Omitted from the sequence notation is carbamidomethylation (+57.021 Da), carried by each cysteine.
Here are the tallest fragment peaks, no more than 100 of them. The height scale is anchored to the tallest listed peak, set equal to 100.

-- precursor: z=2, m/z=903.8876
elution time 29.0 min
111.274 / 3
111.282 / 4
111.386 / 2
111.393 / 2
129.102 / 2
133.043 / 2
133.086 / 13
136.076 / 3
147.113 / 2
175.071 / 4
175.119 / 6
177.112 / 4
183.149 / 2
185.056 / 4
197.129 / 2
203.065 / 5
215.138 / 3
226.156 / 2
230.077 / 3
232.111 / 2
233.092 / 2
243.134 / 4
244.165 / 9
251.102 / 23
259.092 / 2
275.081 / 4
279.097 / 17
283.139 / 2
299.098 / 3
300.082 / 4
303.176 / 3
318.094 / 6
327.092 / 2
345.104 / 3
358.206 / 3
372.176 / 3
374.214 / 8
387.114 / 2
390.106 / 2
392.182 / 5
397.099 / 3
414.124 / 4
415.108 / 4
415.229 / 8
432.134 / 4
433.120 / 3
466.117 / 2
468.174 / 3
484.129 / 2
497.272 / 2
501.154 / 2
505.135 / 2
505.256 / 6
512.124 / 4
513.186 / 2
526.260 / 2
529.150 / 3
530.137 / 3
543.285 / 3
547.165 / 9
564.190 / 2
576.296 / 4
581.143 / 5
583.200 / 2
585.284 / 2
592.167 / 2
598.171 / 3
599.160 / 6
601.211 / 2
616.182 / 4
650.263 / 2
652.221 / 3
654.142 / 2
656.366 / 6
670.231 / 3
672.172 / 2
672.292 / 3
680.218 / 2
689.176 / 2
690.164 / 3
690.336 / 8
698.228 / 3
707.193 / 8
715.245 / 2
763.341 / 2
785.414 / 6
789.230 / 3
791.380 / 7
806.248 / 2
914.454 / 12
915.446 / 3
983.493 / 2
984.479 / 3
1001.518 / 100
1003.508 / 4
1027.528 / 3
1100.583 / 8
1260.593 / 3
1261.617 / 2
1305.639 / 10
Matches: {"DSDDNCVPLTNAMAQR": "firm"}
Calculated mass: 1805.7672 Da; Precursor mass error: -3.7 ppm; Matched intensity: 50%; Precursor neutral mass: 1805.761 Da
Peak assignments: 1001.52 (y9), 547.17 (b5), 707.19 (b6), 374.21 (y3), 1100.58 (y10), 690.34 (y6), 791.38 (y7), 505.26 (y4), 318.09 (b3), 175.12 (y1), 203.07 (b2), 275.08 (internal-NC), 576.30 (y5), 185.06 (b2-H2O), 415.11 (b4-H2O), 300.08 (b3-H2O), 175.07 (a2), 432.13 (internal-SDDN), 303.18 (y2), 984.48 (y9-NH3), 230.08 (internal-DN), 433.12 (b4), 529.15 (b5-H2O), 530.14 (b5-NH3), 215.14 (internal-LT), 345.10 (internal-DDN), 789.23 (b7-NH3), 690.16 (b6-NH3), 390.11 (internal-DNC), 133.04 (imm. C(cam)), 689.18 (b6-H2O), 505.14 (internal-DDNC), 497.27 (internal-PLTNA), 806.25 (b7), 197.13 (internal-VP), 983.49 (y9-H2O)

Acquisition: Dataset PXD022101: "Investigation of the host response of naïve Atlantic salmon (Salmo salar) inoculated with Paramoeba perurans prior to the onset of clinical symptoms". The sample originates from Salmo salar. Experimental condition: material: blood serum. The digest was prepared with trypsin. For these measurements the instrument was Q Exactive and fragmentation was done by HCD.